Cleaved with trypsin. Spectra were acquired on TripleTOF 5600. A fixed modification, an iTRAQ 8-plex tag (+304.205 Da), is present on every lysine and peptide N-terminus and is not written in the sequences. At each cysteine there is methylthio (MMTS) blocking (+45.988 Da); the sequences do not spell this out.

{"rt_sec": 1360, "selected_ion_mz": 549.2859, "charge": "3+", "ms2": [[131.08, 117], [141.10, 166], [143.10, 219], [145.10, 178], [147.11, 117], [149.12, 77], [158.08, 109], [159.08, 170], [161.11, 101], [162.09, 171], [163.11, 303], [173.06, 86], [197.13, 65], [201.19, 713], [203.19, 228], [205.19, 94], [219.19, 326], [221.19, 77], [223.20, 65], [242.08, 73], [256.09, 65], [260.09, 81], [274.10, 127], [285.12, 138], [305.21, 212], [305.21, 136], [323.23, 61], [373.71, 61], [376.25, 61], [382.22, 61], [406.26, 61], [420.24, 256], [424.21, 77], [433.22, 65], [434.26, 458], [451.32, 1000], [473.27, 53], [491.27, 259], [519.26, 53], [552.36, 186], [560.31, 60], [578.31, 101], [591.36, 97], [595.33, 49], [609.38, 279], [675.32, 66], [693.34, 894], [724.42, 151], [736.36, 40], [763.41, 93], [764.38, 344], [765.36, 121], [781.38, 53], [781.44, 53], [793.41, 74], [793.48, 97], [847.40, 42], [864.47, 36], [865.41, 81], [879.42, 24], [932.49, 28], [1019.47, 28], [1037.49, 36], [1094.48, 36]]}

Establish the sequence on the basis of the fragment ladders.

The precursor m/z of 549.2859 at charge 3+ translates to a neutral mass of 1644.836 Da.

Beginning at water plus a proton (19.018), read the y ions from the C-terminus:
y1 451.32: +432.30 = K(+304.21)
y2 552.36: +101.04 = T
y3 609.38: +57.02 = G
y4 724.42: +115.04 = D
y5 781.44: +57.02 = G
From the last y ion to the whole peptide (MH+): 864.40 = a gap, not read here

Stepping through the b ions from the N-terminus, beginning from a proton (1.007):
b1 434.26: +433.25 = E with the terminal +304.21
b2 491.27: +57.01 = G
b3 578.31: +87.04 = S
b4 693.34: +115.03 = D
b5 764.38: +71.04 = A
b6 865.41: +101.03 = T
b? 1094.48: +229.07 = a gap consistent with D + N
Remaining mass between the last b ion and MH+ - H2O: 533.35 = a gap consistent with K(+304.21) + T

Answer: the peptide is EGSDATGDGTK, with calculated mass 1644.842 Da.

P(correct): 99%
Fragment matches: 131.08: internal-TG-CO; 159.08: internal-TG; 173.06: internal-GD; 242.08: internal-GSD-H2O; 256.09: internal-SDA-H2O; 260.09: internal-GSD; 274.10: internal-SDA; 305.21: whole tag; 382.22: y5-H2O++; 406.26: a1; 434.26: b1; 451.32: y1; 473.27: b2-H2O; 491.27: b2; 552.36: y2; 560.31: b3-H2O; 578.31: b3; 609.38: y3; 675.32: b4-H2O; 693.34: b4; 724.42: y4; 763.41: y5-H2O; 764.38: b5; 781.44: y5; 847.40: b6-H2O; 864.47: y6-H2O; 865.41: b6; 1019.47: b8-H2O; 1037.49: b8; 1094.48: b9